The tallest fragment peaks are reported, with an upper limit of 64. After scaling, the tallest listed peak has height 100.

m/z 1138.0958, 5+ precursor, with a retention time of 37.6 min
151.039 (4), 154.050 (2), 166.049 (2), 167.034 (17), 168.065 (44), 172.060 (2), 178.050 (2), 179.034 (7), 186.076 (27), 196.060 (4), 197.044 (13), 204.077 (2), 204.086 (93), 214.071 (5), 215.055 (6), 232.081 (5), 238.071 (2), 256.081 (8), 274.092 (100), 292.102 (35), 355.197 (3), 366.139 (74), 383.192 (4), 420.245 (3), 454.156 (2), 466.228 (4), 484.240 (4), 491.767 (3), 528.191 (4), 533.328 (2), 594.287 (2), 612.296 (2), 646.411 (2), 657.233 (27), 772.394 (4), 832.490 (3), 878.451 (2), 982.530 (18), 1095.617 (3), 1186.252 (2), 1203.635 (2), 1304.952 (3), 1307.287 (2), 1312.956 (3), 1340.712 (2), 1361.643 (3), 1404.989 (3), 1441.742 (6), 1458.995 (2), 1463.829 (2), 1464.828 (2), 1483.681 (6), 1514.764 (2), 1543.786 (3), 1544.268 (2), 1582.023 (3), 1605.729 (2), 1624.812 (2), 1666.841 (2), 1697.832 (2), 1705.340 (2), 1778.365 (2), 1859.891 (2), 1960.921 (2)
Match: no confident match
Measured neutral mass: 5685.443 Da

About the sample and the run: Conditions of this sample: material: plasma. Peptides were generated by digestion with trypsin. Fragmented by HCD.